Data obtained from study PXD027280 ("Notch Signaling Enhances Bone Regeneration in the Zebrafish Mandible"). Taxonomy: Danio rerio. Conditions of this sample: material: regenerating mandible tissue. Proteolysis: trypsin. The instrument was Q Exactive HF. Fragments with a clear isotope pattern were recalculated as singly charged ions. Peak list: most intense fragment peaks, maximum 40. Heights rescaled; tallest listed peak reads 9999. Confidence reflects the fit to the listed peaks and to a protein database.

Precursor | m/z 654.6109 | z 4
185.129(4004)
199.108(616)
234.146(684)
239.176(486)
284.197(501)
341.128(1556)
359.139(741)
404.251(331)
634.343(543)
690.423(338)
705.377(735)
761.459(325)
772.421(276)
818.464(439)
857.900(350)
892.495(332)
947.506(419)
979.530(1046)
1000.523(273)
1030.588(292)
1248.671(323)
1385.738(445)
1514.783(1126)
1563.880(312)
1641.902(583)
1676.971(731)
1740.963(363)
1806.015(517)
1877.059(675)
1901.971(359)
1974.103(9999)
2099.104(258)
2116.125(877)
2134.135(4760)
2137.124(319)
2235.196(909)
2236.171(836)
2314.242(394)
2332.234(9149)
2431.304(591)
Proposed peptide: IAVPTC[+57.0215]PAELLRPIHEIATEAVSK
How sure: 99%
Modifications: carbamidomethylation on C6
Error: -0.3 ppm
Explained intensity: 83%
Cleavages seen: 15 of 23
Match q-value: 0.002
Protein match: Vitellogenin 4 precursor (vtg4, A0A8M1NAN4)
Position in protein: 448-471
Organism: Danio rerio
Observed mass: 2614.414 Da
Specificity: one end was not made by the enzyme
Residues whose order the peaks leave open: I1-A2, L11-H15, T19-E20, A21-V22, S23-K24
Fragment annotation: y18+ = 1974.103, y21+ = 2332.234, y19+ = 2134.135, b2+ = 185.129, internal-PTC[+57.0215]-H2O = 341.128, y20+ = 2235.196, y19-H2O+ = 2116.125, internal-PTC[+57.0215] = 359.139, y7+ = 705.377, y15+ = 1676.971, y2+ = 234.146, y17+ = 1877.059, internal-PT = 199.108, y22+ = 2431.304, y6+ = 634.343, y16+ = 1806.015, b3+ = 284.197, y8+ = 818.464, y9+ = 947.506, y21-H2O+ = 2314.242, y4+ = 404.251, y14+ = 1563.880